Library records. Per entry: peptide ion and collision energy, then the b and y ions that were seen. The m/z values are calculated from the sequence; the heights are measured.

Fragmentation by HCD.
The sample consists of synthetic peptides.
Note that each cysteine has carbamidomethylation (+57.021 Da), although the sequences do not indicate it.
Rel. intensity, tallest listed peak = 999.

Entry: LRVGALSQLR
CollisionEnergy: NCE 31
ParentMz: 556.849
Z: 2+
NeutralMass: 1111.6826
mz_array: [175.119,270.192,744.436,825.494,843.505,938.578]
intensity_array: [599,200,599,400,999,400]
ann: ["y1","b2","y7","b8","y8","b9"]

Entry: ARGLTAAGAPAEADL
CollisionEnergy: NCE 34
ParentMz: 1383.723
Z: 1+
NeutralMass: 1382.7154
mz_array: [228.146,247.129,285.167,398.251,447.209,499.299,518.246,570.336,615.298,641.373,686.336,698.394,743.357,769.432,814.394,937.521,1066.564,1137.601,1156.584,1252.628]
intensity_array: [40,20,30,30,20,40,10,40,350,50,40,70,20,110,30,20,290,50,10,999]
ann: ["b2","y2","b3","b4","y4","b5","y5","b6","y6","b7","y7","b8","y8","b9","y9","b11","b12","b13","y13","b14"]

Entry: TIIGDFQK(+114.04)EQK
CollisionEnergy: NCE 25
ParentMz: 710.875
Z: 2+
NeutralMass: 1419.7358
mz_array: [147.113,215.139,275.171,328.223,385.245,404.214,500.271,518.757,547.267,603.809,646.352,647.340,660.351,774.410,775.398,921.479,1017.536,1036.506,1093.527,1146.579,1206.611,1274.638]
intensity_array: [50,470,40,100,20,40,30,20,90,999,90,30,40,70,30,110,30,100,619,30,480,40]
ann: ["y1","b2","y2","b3","b4","y3","b5","y7^2+","y8^2+","y9^2+","y4","b6","y10^2+","y5","b7","y6","b8","y7","y8","b9","y9","b10"]

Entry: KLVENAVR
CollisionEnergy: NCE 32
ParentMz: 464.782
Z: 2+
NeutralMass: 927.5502
mz_array: [175.119,242.186,274.187,341.255,345.224,459.267,588.310,655.377,687.378,754.446,800.462]
intensity_array: [130,70,10,40,30,160,330,10,999,10,629]
ann: ["y1","b2","y2","b3","y3","y4","y5","b6","y6","b7","y7"]

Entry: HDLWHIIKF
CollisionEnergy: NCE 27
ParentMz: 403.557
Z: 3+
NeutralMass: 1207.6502
mz_array: [166.086,253.093,294.181,329.208,345.161,366.177,401.703,407.265,422.247,458.245,520.349,522.293,536.303,552.257,657.408,689.315,802.399,843.488,915.484]
intensity_array: [719,240,999,170,819,170,410,539,30,110,160,60,90,180,70,320,160,30,80]
ann: ["y1","b2","y2","y5^2+","b5^2+","b3","b6^2+","y3","y6^2+","b7^2+","y4","b8^2+","y8^2+","b4","y5","b5","b6","y6","b7"]

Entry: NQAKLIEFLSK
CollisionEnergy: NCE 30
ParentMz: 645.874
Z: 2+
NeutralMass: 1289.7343
mz_array: [147.113,234.145,347.229,442.241,489.305,494.297,555.325,588.853,623.340,668.409,736.424,849.508,944.520]
intensity_array: [280,849,300,190,50,490,30,60,839,30,989,999,30]
ann: ["y1","y2","y3","b4","y8^2+","y4","b5","y10^2+","y5","b6","y6","y7","b8"]

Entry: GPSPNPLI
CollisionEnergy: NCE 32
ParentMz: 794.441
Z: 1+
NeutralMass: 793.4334
mz_array: [155.081,242.114,245.186,339.166,342.239,453.209,456.282,550.262,553.334,640.366,663.346,737.419]
intensity_array: [70,170,70,70,999,360,90,60,460,50,170,10]
ann: ["b2","b3","y2","b4","y3","b5","y4","b6","y5","y6","b7","y7"]